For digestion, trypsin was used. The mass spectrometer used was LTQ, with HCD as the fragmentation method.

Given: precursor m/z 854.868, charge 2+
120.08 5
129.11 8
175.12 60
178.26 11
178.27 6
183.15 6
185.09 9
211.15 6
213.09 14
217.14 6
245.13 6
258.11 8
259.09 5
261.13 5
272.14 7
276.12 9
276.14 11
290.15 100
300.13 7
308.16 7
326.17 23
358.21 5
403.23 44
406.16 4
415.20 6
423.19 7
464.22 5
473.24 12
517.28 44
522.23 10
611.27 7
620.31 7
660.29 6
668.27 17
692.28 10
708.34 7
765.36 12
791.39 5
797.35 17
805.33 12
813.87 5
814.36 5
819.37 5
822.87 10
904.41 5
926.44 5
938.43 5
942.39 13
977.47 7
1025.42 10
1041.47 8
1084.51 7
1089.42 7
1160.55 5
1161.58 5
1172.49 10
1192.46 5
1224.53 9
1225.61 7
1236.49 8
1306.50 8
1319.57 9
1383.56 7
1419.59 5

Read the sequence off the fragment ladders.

The precursor sits at m/z 854.868 with charge 2+, so the neutral mass is 1707.721 Da.

y ladder from the C-terminus, baseline water + proton = 19.018:
y1 175.12: +156.10 = R
y2 290.15: +115.03 = D
y3 403.23: +113.08 = L/I
y4 517.28: +114.05 = N
y5 668.27: +150.99 = C(+47.98)
y6 805.33: +137.06 = H
y7 942.39: +137.06 = H
y8 1089.42: +147.03 = M(+15.99)
y9 1236.49: +147.07 = F
y10 1383.56: +147.07 = F
Interval from the last y ion to the full peptide (MH+): 325.17 = an unassigned stretch

We read the b series from the N-terminus, starting from a proton (1.007):
b2 213.09: +212.08 = a gap (could be D + P, in either order)
b3 326.17: +113.08 = L/I
b4 473.24: +147.07 = F
b5 620.31: +147.07 = F
b7 904.41: +284.10 = a gap (could be H + M(+15.99), in either order)
b8 1041.47: +137.06 = H
b9 1192.46: +150.99 = C(+47.98)
b10 1306.50: +114.04 = N
b11 1419.59: +113.09 = L/I
Going from the last b ion to the whole peptide (MH+ minus water): 271.13 = a gap (could be D + R, in either order)

The steps fix <gap 212.08>LFFM(ox)HHC(triox)NLDR, where a mass stands for residues that they leave open. Each L may be isoleucine.

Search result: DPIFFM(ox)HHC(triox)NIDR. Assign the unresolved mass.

- DP: calculated 212.080, observed 212.08
The whole peptide comes to 1707.713 Da, against 1707.721 measured.

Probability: 0.90
Fragment matches: imm. F = 120.08 | y1 = 175.12 | int. PI-CO = 183.15 | a2 = 185.09 | int. PI = 211.15 | b2 = 213.09 | y2-H2O = 272.14 | y2 = 290.15 | b3-H2O = 308.16 | b3 = 326.17 | int. PIF = 358.21 | y3 = 403.23 | b4 = 473.24 | y4 = 517.28 | b5 = 620.31 | y10-CH4SO++ = 660.29 | y5 = 668.27 | y10++ = 692.28 | y12-CH4SO++ = 765.36 | y12++ = 797.35 | y6 = 805.33 | precursor-CH4SO++ = 822.87 | b7 = 904.41 | y7 = 942.39 | b8-CH4SO = 977.47 | y8-CH4SO = 1025.42 | b8 = 1041.47 | y8 = 1089.42 | y9-CH4SO = 1172.49 | b9 = 1192.46 | y9 = 1236.49 | b10 = 1306.50 | y10-CH4SO = 1319.57 | y10 = 1383.56 | b11 = 1419.59